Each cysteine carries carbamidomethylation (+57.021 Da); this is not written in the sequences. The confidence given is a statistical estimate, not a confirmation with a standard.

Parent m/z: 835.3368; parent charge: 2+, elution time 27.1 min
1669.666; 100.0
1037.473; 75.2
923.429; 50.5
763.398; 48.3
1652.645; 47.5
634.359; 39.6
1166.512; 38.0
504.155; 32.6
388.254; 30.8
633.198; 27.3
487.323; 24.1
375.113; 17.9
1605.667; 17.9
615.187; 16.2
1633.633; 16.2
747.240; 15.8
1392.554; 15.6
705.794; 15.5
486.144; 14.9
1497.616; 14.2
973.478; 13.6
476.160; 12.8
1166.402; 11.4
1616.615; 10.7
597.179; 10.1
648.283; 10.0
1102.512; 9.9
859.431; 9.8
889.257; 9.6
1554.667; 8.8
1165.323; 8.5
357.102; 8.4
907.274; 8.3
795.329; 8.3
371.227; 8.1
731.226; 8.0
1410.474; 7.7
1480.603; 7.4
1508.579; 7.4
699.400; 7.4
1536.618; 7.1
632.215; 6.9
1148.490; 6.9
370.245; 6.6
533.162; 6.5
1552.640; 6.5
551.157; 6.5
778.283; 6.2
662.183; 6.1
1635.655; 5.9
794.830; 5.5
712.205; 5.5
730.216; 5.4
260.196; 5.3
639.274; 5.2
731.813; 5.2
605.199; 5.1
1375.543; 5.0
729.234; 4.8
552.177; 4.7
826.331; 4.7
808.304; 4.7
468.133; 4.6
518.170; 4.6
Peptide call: DGSDEENCEM[+15.9949]VQLK - 99%
Calculated mass: 1668.6607 Da; Intensity explained: 74%; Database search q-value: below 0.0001; Precursor neutral mass: 1668.659 Da; Order not shown by the fragments: D1-G2, L13-K14
Peak assignments:
1669.666; 100.0 [precursor]
1037.473; 75.2 [y8]
923.429; 50.5 [y7]
763.398; 48.3 [y6]
1652.645; 47.5 [?]
634.359; 39.6 [y5]
1166.512; 38.0 [y9]
504.155; 32.6 [b5]
388.254; 30.8 [y3]
633.198; 27.3 [b6]
487.323; 24.1 [y4]
375.113; 17.9 [b4]
1605.667; 17.9 [?]
615.187; 16.2 [b6-H2O]
1633.633; 16.2 [?]
747.240; 15.8 [b7]
1392.554; 15.6 [?]
705.794; 15.5 [y11++]
486.144; 14.9 [b5-H2O]
1497.616; 14.2 [y12]
973.478; 13.6 [y8-CH4SO]
476.160; 12.8 [a5]
1166.402; 11.4 [?]
1616.615; 10.7 [?]
597.179; 10.1 [?]
648.283; 10.0 [y10++]
1102.512; 9.9 [y9-CH4SO]
859.431; 9.8 [y7-CH4SO]
889.257; 9.6 [b8-H2O]
1554.667; 8.8 [?]
1165.323; 8.5 [?]
357.102; 8.4 [b4-H2O]
907.274; 8.3 [b8]
795.329; 8.3 [?]
371.227; 8.1 [y3-NH3]
731.226; 8.0 [?]
1410.474; 7.7 [b12]
1480.603; 7.4 [?]
1508.579; 7.4 [?]
699.400; 7.4 [y6-CH4SO]
1536.618; 7.1 [y13-H2O]
632.215; 6.9 [?]
1148.490; 6.9 [?]
370.245; 6.6 [y3-H2O]
533.162; 6.5 [internal EENC]
1552.640; 6.5 [?]
551.157; 6.5 [internal NCEM[+15.9949]]
778.283; 6.2 [?]
662.183; 6.1 [?]
1635.655; 5.9 [?]
794.830; 5.5 [?]
712.205; 5.5 [?]
730.216; 5.4 [b7-NH3]
260.196; 5.3 [y2]
639.274; 5.2 [y10-H2O++]
731.813; 5.2 [?]
605.199; 5.1 [a6]
1375.543; 5.0 [?]
729.234; 4.8 [b7-H2O]
552.177; 4.7 [?]
826.331; 4.7 [precursor-H2O++]
808.304; 4.7 [?]
468.133; 4.6 [?]
518.170; 4.6 [?]

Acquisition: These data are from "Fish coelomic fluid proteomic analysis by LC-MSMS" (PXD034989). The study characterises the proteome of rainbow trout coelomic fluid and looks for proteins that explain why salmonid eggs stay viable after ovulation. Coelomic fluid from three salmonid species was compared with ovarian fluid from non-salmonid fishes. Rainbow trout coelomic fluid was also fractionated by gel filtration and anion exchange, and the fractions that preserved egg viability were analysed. The enzyme used for digestion was trypsin. The instrument in this experiment was timsTOF Pro.